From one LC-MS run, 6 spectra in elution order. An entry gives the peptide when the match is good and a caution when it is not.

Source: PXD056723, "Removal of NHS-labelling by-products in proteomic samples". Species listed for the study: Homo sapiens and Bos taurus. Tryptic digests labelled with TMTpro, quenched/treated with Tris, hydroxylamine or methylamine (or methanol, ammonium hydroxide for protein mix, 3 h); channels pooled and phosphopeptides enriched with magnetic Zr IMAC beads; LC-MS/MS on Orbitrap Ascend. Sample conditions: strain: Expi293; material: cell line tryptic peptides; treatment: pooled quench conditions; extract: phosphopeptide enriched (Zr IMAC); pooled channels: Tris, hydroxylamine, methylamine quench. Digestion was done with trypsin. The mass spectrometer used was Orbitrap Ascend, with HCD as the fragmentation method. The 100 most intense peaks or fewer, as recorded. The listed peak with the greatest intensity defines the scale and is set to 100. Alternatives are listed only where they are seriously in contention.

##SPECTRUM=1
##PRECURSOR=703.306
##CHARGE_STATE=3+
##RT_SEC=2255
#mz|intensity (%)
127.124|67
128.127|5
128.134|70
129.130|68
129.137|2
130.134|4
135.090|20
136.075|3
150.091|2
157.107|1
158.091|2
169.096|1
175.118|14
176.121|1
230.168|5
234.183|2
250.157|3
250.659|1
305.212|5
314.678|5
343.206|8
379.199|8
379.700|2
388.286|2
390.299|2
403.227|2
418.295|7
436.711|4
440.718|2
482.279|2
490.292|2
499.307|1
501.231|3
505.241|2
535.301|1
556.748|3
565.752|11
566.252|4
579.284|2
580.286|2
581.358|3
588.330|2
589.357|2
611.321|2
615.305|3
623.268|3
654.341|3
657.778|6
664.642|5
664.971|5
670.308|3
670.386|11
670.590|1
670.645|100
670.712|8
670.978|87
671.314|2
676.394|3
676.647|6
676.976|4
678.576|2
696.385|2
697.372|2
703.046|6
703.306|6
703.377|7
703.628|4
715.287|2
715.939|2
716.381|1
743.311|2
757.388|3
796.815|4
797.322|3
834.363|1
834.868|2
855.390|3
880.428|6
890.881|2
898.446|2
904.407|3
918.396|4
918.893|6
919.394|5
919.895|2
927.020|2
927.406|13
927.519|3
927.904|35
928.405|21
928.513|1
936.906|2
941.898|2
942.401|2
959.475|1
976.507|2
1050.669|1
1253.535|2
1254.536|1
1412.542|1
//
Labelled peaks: 175.12 [y1 +R], 343.21 [y3 +PA], 499.31 [y4 +R], 250.16 [y4++], 314.68 [y5++ +E], 757.39 [y6 +E], 379.20 [y6++], 436.71 [y7++ +D], 501.23 [y8++ +E], 565.75 [y9++ +E], 623.27 [y10++ +D], 418.30 [b1 +[TMTpro]-L], 581.36 [b2 +Y], 696.39 [b3 +D], 157.11 [y1-H2O], 158.09 [y1-NH3], 482.28 [y4-NH3], 611.32 [y5-NH3], 855.39 [y7-NH3], 556.75 [y9-H2O++], 657.78 [y11-H3PO4++], 715.29 [y12-H3PO4++], 796.82 [y13-H3PO4++], 880.43 [b5-H3PO4], 1253.54 [b8-H3PO4], 834.36 [b11-H3PO4++], 390.30 [a1], 670.65 [p-H3PO4+++], 703.31 [p+++], 169.10 [PA internal], 136.08 [imm Y], 305.21 [cleaved tag], 127.12 [reporter], 128.13 [reporter], 128.13 [reporter], 129.13 [reporter], 129.14 [reporter], 130.13 [reporter], 176.12 [y1 13C], 250.66 [y4++ 13C], 379.70 [y6++ 13C], 566.25 [y9++ 13C], 670.98 [p-H3PO4+++ 13C], 671.31 [p-H3PO4+++ 13C2], 797.32 [y13-H3PO4++ 13C], 834.87 [b11-H3PO4++ 13C], 1254.54 [b8-H3PO4 13C]
Potential peptides:
1) [TMTpro]-LYDS[Phospho]DEEDEERPAR (very strong)
Elemental formula: C78[13C]7H132N21[15N]2O37P
Calculated monoisotopic mass: 2106.9068 Da
Matched intensity: 70%
Bond coverage: 12 of 13
Protein's organism: Homo sapiens
Neutral mass: 2106.896 Da
Residues the ladder does not order: P12-A13

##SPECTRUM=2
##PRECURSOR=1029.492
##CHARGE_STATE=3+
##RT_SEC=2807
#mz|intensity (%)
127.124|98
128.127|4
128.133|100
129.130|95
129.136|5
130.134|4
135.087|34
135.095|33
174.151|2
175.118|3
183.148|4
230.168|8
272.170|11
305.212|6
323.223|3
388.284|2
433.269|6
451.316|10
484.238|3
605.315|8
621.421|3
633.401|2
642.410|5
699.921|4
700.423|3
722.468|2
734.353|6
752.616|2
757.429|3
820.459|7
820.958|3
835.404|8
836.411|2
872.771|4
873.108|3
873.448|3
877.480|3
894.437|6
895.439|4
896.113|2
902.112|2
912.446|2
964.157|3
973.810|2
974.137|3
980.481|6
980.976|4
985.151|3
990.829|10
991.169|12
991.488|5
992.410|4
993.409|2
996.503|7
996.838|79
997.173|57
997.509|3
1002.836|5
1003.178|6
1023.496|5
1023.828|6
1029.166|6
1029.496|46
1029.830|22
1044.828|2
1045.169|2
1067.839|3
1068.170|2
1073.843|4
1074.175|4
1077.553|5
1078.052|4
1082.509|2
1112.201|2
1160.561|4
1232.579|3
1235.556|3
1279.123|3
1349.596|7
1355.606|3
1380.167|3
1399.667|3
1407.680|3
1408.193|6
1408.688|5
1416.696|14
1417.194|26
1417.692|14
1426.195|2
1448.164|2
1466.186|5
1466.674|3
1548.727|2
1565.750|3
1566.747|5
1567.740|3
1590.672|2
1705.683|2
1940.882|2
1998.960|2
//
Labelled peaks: 451.32 [y1 +K[TMTpro]], 621.42 [y3 +GL], 722.47 [y4 +T], 642.41 [y6++ +EK[TMTpro]], 699.92 [y7++ +D], 757.43 [y8++ +D], 433.27 [b1 +[TMTpro]-Q], 605.32 [b3 +GD], 734.35 [b4 +E], 835.40 [b5 +T], 633.40 [y6-H2O++], 820.46 [y10-H2O++], 1077.55 [y15-H3PO4++], 1232.58 [y17-H2O++], 1590.67 [b13-H3PO4], 1705.68 [b14-H3PO4], 996.84 [p-H3PO4+++], 1023.50 [p-H2O+++], 1029.50 [p+++], 305.21 [cleaved tag], 127.12 [reporter], 128.13 [reporter], 128.13 [reporter], 129.13 [reporter], 129.14 [reporter], 130.13 [reporter], 700.42 [y7++ 13C], 820.96 [y10-H2O++ 13C], 836.41 [b5 13C], 997.17 [p-H3PO4+++ 13C], 997.51 [p-H3PO4+++ 13C2], 1023.83 [p-H2O+++ 13C], 1029.83 [p+++ 13C], 1078.05 [y15-H3PO4++ 13C]
Potential peptides:
1) [TMTpro]-QGDETPS[Phospho]TNN[Deamidated]GSDDEK[TMTpro]TGLK[TMTpro] (strong)
Elemental formula: C106[13C]21H208N27[15N]6O52P
Calculated monoisotopic mass: 3085.4910 Da
Matched intensity: 63%
Bond coverage: 10 of 19
Neutral mass: 3085.454 Da
Residues the ladder does not order: G2-D3, P6-S12, E15-K16, G18-L19

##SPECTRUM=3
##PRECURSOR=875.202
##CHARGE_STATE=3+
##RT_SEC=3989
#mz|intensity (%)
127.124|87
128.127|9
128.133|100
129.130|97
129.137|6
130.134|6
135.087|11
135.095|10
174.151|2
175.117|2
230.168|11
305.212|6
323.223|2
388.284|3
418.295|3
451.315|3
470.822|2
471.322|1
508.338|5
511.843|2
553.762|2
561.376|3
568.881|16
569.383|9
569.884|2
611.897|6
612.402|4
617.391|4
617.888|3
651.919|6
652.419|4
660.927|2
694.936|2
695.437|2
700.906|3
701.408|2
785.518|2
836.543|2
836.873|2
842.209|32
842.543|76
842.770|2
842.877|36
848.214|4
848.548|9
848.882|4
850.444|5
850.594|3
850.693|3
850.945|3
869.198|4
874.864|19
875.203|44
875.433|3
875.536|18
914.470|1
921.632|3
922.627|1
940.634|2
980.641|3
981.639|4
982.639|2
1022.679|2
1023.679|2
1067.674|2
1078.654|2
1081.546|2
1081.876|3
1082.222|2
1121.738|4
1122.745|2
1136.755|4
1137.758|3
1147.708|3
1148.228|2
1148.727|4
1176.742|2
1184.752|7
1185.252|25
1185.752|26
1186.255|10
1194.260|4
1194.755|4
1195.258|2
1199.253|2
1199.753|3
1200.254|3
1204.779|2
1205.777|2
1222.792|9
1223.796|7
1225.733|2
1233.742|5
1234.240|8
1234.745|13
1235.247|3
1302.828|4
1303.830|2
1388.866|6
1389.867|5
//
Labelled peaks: 451.32 [y1 +K[TMTpro]], 508.34 [y2 +G], 940.63 [y3 +K[TMTpro]], 470.82 [y3++], 1136.76 [y5 +PV], 568.88 [y5++], 700.91 [y7++ +PS[Phospho]], 418.30 [b1 +[TMTpro]-L], 850.59 [b2 +K[TMTpro]], 921.63 [b3 +A], 1022.68 [b4 +T], 511.84 [b4++], 1121.74 [b5 +V], 561.38 [b5++], 1222.79 [b6 +T], 611.90 [b6++], 922.63 [y3-H2O], 1204.78 [b6-H2O], 1302.83 [b7-NH3], 1388.87 [b8-H3PO4], 694.94 [b8-H3PO4++], 842.21 [p-H3PO4+++], 869.20 [p-NH3+++], 874.86 [p+++], 305.21 [cleaved tag], 127.12 [reporter], 128.13 [reporter], 128.13 [reporter], 129.13 [reporter], 129.14 [reporter], 130.13 [reporter], 471.32 [y3++ 13C], 569.38 [y5++ 13C], 569.88 [y5++ 13C2], 612.40 [b6++ 13C], 695.44 [b8-H3PO4++ 13C], 701.41 [y7++ 13C], 842.54 [p-H3PO4+++ 13C], 842.88 [p-H3PO4+++ 13C2], 875.20 [p+++ 13C], 875.54 [p+++ 13C2], 1023.68 [b4 13C], 1122.75 [b5 13C], 1137.76 [y5 13C], 1205.78 [b6-H2O 13C], 1223.80 [b6 13C], 1303.83 [b7-NH3 13C], 1389.87 [b8-H3PO4 13C]
Potential peptides:
1) [TMTpro]-LK[TMTpro]ATVTPS[Phospho]PVK[TMTpro]GK[TMTpro] with an M+1 precursor (very strong)
Elemental formula: C92[13C]28H209N20[15N]8O32P
Calculated monoisotopic mass: 2621.6028 Da
Matched intensity: 73%
Bond coverage: 10 of 12
Neutral mass: 2622.584 Da (M+1 peak)
Residues the ladder does not order: P7-S8, P9-V10

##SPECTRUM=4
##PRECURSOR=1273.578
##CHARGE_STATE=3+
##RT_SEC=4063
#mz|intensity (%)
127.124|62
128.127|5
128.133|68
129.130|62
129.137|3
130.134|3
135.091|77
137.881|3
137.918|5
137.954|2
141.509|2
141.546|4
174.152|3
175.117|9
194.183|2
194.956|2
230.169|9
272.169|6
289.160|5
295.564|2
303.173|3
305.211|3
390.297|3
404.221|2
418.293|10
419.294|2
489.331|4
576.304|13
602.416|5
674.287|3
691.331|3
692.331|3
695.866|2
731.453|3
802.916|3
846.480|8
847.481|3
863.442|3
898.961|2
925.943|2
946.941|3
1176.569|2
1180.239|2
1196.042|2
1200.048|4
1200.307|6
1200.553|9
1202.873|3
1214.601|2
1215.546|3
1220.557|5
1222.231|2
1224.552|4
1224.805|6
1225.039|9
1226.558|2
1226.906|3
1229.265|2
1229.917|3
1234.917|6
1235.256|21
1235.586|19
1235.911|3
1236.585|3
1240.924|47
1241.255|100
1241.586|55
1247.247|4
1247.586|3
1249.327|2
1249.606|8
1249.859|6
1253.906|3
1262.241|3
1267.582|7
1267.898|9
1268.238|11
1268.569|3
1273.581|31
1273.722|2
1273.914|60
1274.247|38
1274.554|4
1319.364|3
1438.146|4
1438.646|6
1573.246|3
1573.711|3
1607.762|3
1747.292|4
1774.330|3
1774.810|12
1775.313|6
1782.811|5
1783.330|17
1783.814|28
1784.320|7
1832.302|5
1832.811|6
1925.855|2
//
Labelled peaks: 175.12 [y1 +R], 303.17 [y2 +Q], 404.22 [y3 +T], 576.30 [y5 +TA], 691.33 [y6 +D], 863.44 [y13++], 946.94 [y14++ +S[Phospho]], 418.29 [b1 +[TMTpro]-L], 489.33 [b2 +A], 602.42 [b3 +L], 731.45 [b4 +E], 846.48 [b5 +D], 1925.86 [b15], 390.30 [a1], 305.21 [cleaved tag], 127.12 [reporter], 128.13 [reporter], 128.13 [reporter], 129.13 [reporter], 129.14 [reporter], 130.13 [reporter], 419.29 [b1 13C], 692.33 [y6 13C], 847.48 [b5 13C]
Potential peptides:
1) [TMTpro]-LALEDSENTASTNC[Carbamidomethyl]DS[Phospho]SSEGLEK[TMTpro]DTATQR with an M+1 precursor (very weak)
2) [TMTpro]-LALEDS[Phospho]ENTASTNC[Carbamidomethyl]DSSSEGLEK[TMTpro]DTATQR with an M+1 precursor (very weak)
3) [TMTpro]-LALEDSENTASTNC[Carbamidomethyl]DSSS[Phospho]EGLEK[TMTpro]DTATQR with an M+1 precursor (very weak)
4) [TMTpro]-LALEDSENTASTNC[Carbamidomethyl]DSS[Phospho]SEGLEK[TMTpro]DTATQR with an M+1 precursor (very weak)
Neutral mass: 3817.712 Da (M+1 peak)

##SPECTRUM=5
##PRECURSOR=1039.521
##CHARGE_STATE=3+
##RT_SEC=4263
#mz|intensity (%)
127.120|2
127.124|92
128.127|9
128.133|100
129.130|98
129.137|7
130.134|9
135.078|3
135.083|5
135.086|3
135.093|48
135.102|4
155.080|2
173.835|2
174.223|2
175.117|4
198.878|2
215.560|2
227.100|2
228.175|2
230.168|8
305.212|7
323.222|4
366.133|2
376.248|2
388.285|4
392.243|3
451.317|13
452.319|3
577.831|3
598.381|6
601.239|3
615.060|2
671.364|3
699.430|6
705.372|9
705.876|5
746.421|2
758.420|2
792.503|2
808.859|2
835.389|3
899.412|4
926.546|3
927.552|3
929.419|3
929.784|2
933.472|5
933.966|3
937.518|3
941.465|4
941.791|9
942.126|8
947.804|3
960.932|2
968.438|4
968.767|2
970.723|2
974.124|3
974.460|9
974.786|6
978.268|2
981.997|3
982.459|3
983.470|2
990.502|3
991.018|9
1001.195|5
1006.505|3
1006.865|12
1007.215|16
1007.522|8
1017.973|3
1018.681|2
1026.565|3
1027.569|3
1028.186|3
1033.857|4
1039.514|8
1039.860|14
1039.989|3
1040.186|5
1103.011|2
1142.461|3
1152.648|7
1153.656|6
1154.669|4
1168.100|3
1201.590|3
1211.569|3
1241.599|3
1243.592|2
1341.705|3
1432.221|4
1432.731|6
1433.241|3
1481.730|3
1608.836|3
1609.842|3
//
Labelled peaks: 451.32 [y1 +K[TMTpro]], 598.38 [y2 +F], 699.43 [y3 +T], 926.55 [y5 +NL], 1152.65 [y7 +PE], 1608.84 [y13], 392.24 [b1 +[TMTpro]-S], 577.83 [b5++], 982.46 [b14++], 705.37 [b8-H3PO4++], 933.47 [b14-H3PO4++], 982.00 [b15-H3PO4++], 305.21 [cleaved tag], 127.12 [reporter], 127.12 [reporter], 128.13 [reporter], 128.13 [reporter], 129.13 [reporter], 129.14 [reporter], 130.13 [reporter], 452.32 [y1 13C], 705.88 [b8-H3PO4++ 13C], 927.55 [y5 13C], 933.97 [b14-H3PO4++ 13C], 1153.66 [y7 13C], 1154.67 [y7 13C2], 1609.84 [y13 13C]
Potential peptides:
1) [TMTpro]-SK[TMTpro]SQDADS[Phospho]PGSSGAPENLTFK[TMTpro] with an M+1 precursor (very strong)
Elemental formula: C112[13C]21H215N28[15N]6O48P
Calculated monoisotopic mass: 3114.5692 Da
Matched intensity: 56%
Bond coverage: 8 of 20
Protein's organism: Homo sapiens
Neutral mass: 3115.541 Da (M+1 peak)
Residues the ladder does not order: K2-D5, A6-S8, P9-A14, P15-E16, N17-L18

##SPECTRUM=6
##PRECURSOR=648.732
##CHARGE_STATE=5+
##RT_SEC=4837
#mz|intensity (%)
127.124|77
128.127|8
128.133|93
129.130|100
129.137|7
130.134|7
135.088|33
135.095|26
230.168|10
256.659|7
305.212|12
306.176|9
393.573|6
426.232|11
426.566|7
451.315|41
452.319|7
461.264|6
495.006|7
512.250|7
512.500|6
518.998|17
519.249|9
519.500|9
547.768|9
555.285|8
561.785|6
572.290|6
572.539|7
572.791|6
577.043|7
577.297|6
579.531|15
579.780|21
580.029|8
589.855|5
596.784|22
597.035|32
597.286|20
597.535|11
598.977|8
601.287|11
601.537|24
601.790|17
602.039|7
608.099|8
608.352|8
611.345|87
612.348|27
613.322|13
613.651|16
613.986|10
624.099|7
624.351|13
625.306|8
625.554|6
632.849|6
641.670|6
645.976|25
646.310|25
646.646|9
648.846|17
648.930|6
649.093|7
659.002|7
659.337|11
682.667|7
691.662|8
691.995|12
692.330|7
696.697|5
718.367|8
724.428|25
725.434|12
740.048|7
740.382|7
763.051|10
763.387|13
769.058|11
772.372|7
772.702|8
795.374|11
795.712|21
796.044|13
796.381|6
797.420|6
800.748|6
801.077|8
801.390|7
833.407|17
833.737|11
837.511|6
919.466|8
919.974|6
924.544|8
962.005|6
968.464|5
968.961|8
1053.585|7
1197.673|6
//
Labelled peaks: 451.32 [y1 +K[TMTpro]], 611.35 [y2 +C[Carbamidomethyl]], 306.18 [y2++], 724.43 [y3 +I], 837.51 [y4 +L], 924.54 [y5 +S], 1053.59 [y6 +E], 426.23 [b5+++], 968.46 [b11++], 645.98 [b11+++], 691.66 [b12+++ +H], 772.37 [b14+++ +LE], 589.86 [b5-H3PO4++], 919.47 [b11-H3PO4++], 305.21 [cleaved tag], 127.12 [reporter], 128.13 [reporter], 128.13 [reporter], 129.13 [reporter], 129.14 [reporter], 130.13 [reporter], 426.57 [b5+++ 13C], 452.32 [y1 13C], 612.35 [y2 13C], 646.31 [b11+++ 13C], 646.65 [b11+++ 13C2], 692.00 [b12+++ 13C], 692.33 [b12+++ 13C2], 725.43 [y3 13C], 772.70 [b14+++ 13C], 919.97 [b11-H3PO4++ 13C], 968.96 [b11++ 13C]
Potential peptides:
1) [TMTpro]-RK[TMTpro]TS[Phospho]DANETEDHLESLIC[Carbamidomethyl]K[TMTpro] with an M+1 precursor (moderate)
2) [TMTpro]-RK[TMTpro]T[Phospho]SDANETEDHLESLIC[Carbamidomethyl]K[TMTpro] with an M+1 precursor (very weak)
Neutral mass: 3238.624 Da (M+1 peak)